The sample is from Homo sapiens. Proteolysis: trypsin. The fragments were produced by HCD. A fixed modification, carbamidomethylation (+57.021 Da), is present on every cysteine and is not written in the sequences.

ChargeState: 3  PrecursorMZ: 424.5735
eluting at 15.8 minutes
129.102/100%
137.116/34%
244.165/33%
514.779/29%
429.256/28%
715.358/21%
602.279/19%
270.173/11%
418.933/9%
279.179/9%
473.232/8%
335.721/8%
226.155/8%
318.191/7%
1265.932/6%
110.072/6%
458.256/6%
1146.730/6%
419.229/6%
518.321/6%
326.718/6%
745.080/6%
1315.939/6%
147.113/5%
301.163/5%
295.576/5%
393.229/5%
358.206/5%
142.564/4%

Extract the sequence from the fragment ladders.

The precursor appears at m/z 424.5735 with charge 3+; its neutral mass is 1270.699 Da.

Stepping through the y ions from the C-terminus, beginning from water plus a proton (19.018):
y1 147.113: +128.095 = K
y2 244.165: +97.052 = P
y3 358.206: +114.041 = N
y4 473.232: +115.026 = D
y5 602.279: +129.047 = E
y6 715.358: +113.079 = L/I
Remaining mass between the last y ion and MH+: 556.35 = an unresolved gap

Stepping through the b ions from the N-terminus, beginning from a proton (1.007):
b 301.163: +300.156 = an unresolved gap
b 429.256: +128.093 = K

Across the two ladders, b 429.256 to the complement of y 715.358: 128.10 = K

That gives <300.156>KKLEDNPK; these steps do not settle the rest. L is written for L/I.

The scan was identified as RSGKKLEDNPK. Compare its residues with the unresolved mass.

Gap 300.156 -> RSG (300.155)
Calculated mass 1270.699 Da; observed 1270.699 Da.

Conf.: 0.99
Annotated peaks:
y1-H2O+: 129.102
y2+: 244.165
b9++: 514.779
b4+: 429.256
y6+: 715.358
y5+: 602.279
b5-H2O++: 270.173
b5++: 279.179
y4+: 473.232
b6++: 335.721
y2-H2O+: 226.155
b6-H2O++: 326.718
y1+: 147.113
b3+: 301.163
y3+: 358.206